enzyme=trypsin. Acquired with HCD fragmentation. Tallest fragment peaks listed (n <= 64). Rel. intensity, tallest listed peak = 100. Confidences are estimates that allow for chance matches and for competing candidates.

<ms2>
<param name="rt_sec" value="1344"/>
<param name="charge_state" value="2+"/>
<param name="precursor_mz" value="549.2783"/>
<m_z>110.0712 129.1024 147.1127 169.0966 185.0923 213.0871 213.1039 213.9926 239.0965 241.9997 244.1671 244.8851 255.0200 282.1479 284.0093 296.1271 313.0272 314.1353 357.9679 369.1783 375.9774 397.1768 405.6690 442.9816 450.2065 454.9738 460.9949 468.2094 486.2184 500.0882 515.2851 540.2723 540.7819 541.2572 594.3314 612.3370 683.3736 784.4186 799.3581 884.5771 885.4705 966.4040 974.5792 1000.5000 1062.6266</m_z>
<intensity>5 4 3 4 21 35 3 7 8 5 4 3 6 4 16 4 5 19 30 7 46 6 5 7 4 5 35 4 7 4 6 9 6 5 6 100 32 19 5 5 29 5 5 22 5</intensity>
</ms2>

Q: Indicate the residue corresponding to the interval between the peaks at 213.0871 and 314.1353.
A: Subtraction gives 101.0482, which matches the residue mass of threonine (T) (101.0477).

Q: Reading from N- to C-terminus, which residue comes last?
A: Lysine (K)

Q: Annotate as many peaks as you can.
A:
- 147.11: y1 +K
- 244.17: y2 +P
- 515.29: y5 +PSS
- 612.34: y6 +P
- 683.37: y7 +A
- 784.42: y8 +T
- 885.47: y9 +T
- 1000.50: y10 +D
- 213.09: b2 +PD
- 314.14: b3 +T
- 486.22: b5 +TA
- 129.10: y1-H2O
- 594.33: y6-H2O
- 296.13: b3-H2O
- 397.18: b4-H2O
- 468.21: b5-H2O
- 185.09: a2
- 540.27: precursor-H2O^2
- 169.10: internal-AP
- 282.15: internal-PPS
- 369.18: internal-PPSS

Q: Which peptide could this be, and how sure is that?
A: PDTTAPPSSPK - confident

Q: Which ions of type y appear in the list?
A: y1, y2, y5, y6, y7, y8, y9 and y10.